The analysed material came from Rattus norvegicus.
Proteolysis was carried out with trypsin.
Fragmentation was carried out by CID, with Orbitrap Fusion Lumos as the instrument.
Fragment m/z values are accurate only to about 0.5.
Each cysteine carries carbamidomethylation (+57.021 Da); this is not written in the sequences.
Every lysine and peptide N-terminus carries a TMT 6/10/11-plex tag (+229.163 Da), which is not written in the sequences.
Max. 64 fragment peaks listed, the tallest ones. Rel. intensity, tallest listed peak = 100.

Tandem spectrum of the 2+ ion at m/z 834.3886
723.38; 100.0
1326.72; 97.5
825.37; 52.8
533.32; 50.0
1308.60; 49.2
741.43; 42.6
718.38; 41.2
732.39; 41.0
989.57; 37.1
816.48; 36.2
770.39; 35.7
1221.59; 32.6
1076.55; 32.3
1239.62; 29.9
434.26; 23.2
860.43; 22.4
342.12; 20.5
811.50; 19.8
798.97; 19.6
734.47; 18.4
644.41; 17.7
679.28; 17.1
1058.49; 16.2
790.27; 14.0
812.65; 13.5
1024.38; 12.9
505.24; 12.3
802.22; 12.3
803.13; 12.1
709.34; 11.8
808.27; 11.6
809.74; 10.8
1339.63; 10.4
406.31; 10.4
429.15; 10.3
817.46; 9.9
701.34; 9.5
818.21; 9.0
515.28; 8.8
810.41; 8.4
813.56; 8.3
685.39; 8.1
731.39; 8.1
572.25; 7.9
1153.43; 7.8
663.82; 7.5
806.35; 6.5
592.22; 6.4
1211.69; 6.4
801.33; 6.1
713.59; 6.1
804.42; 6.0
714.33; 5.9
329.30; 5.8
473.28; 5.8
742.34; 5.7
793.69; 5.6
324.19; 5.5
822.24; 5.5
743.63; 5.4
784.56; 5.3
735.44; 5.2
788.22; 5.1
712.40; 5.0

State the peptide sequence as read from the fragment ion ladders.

The 2+ precursor at m/z 834.3886 corresponds to a neutral mass of 1666.763 Da.

y series, read from the C-terminus, starting from water plus a proton (19.018):
y2 342.12: +323.10 = a gap (could be C(+57.02) + Y, or H + W, in either order)
y3 429.15: +87.03 = S
y4 592.22: +163.07 = Y
y5 679.28: +87.06 = S
y6 808.27: +128.99 = E
y8 1024.38: +216.11 = a gap (could be D + T, or E + S, in either order)
y9 1153.43: +129.05 = E
y ion 1339.63: +186.20 = a gap (could be W, or A + D, or E + G, or S + V, in either order)
Final y -> MH+: 328.14 = V with the terminal +229.16

b fragments, read from the N-terminus, starting with one proton (1.007):
b1 329.30: +328.29 = V with the terminal +229.16
b ion 515.28: +185.98 = a gap (could be W, or A + D, or E + G, or S + V, in either order)
b ion 644.41: +129.13 = E
b ion 731.39: +86.98 = S
b ion 860.43: +129.04 = E
b ion 989.57: +129.14 = E
b ion 1076.55: +86.98 = S
b ion 1239.62: +163.07 = Y
b ion 1326.72: +87.10 = S
Subtracting water and the last b ion from MH+: 323.04 = a gap (could be C(+57.02) + Y, or H + W, in either order)

What the steps support is V(185.98 Da)ESEESYS(323.10 Da); they leave the rest open.

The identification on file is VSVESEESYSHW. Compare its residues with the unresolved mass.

185.98: SV, 186.100 by calculation
323.10: HW, 323.138 by calculation
Whole peptide: calculated 1666.768 Da, measured 1666.763.

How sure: 99%
Matched peaks: 324.19 is y2-H2O; 329.30 is b1; 342.12 is y2; 429.15 is y3; 515.28 is b3; 592.22 is y4; 644.41 is b4; 679.28 is y5; 731.39 is b5; 732.39 is b11++; 790.27 is y6-H2O; 808.27 is y6; 825.37 is parent-H2O++; 860.43 is b6; 989.57 is b7; 1024.38 is y8; 1058.49 is b8-H2O; 1076.55 is b8; 1153.43 is y9; 1211.69 is a9; 1221.59 is b9-H2O; 1239.62 is b9; 1308.60 is b10-H2O; 1326.72 is b10; 1339.63 is y11